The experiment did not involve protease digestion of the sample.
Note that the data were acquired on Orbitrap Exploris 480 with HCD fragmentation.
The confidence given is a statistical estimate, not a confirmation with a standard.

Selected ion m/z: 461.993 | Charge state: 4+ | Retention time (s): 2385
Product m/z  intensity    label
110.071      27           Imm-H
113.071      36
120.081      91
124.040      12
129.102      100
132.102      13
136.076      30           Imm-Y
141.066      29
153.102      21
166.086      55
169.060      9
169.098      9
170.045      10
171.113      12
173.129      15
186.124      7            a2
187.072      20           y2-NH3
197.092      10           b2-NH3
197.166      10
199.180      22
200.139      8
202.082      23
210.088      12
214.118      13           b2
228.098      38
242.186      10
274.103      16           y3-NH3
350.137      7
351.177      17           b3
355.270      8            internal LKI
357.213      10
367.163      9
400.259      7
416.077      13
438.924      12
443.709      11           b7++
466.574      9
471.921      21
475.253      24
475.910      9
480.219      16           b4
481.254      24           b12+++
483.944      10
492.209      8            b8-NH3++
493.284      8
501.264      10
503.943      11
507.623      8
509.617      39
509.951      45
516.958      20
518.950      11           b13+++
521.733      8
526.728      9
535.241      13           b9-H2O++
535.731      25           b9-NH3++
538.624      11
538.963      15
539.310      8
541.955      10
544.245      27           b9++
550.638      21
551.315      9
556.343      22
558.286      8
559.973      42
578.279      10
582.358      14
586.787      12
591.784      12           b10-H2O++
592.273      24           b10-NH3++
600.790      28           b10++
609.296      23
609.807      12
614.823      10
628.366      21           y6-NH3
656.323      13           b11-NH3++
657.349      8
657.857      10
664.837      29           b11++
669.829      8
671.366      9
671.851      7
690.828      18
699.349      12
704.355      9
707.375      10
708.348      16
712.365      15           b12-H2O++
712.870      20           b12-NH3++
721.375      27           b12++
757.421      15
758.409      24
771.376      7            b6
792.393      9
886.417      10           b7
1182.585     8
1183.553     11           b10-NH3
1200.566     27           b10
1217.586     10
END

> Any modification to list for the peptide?
Negative.

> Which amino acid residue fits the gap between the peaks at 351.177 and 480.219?
They sit 129.042 apart, and that matches glutamate (E) (residue mass 129.043).

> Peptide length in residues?
The peptide has 16 residues.

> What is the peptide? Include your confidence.
VNHEKYDNSLKIISNA (0.99)

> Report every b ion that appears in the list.
b2, b3, b4, b6, b7, b9, b10, b11, b12 and b13.

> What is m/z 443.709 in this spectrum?
The signal at m/z 443.709 corresponds to b7++, namely the first 7 residues (VNHEKYD), charge 2+.

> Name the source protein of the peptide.
Glyceraldehyde-3-phosphate dehydrogenase (GAPDH, P04406, Homo sapiens), residues 135 to 150.